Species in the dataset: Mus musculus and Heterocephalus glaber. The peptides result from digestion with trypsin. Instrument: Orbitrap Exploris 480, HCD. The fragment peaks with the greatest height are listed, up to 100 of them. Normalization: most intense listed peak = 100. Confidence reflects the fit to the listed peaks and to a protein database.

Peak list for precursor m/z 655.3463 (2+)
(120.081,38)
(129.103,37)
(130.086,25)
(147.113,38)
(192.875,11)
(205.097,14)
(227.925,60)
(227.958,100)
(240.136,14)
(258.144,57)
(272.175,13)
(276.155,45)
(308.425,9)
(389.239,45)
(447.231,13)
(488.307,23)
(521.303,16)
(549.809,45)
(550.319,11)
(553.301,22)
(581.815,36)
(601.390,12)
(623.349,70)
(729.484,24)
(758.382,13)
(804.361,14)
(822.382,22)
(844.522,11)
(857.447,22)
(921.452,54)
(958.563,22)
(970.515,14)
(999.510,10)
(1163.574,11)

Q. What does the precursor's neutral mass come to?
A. The neutral mass is 1308.678 Da, from (m/z − 1.00728) × 2.

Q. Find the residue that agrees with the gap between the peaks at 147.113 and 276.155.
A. The gap amounts to 129.042; the matching residue is glutamate (E) at residue mass 129.043.

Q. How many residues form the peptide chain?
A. 11 residues long.

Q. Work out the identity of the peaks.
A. 120.081 = Imm-F; 129.103 = y1-H2O; 130.086 = y1-NH3; 147.113 = y1; 205.097 = b2; 258.144 = y2-H2O; 276.155 = y2; 389.239 = y3; 488.307 = y4; 521.303 = y9-CH4SO++; 549.809 = y10-CH4SO++; 553.301 = y9++; 581.815 = y10++; 601.390 = y5; 623.349 = p-CH4SO++; 729.484 = y6; 758.382 = b7-CH4SO; 804.361 = b7-H2O; 822.382 = b7; 844.522 = y7; 857.447 = b8-CH4SO; 921.452 = b8; 958.563 = y8; 1163.574 = b10

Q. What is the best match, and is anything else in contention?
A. FGM(ox)NDKIVIEK (99%)

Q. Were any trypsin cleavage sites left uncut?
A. 1, after K6.

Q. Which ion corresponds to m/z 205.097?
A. At m/z 205.097 the ion is b2, which denotes the first 2 residues (FG), charge 1+.

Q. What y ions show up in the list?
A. y1, y2, y3, y4, y5, y6, y7, y8, y9 and y10.

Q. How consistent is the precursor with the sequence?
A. The expected m/z is 655.3447, making the error +2.5 ppm.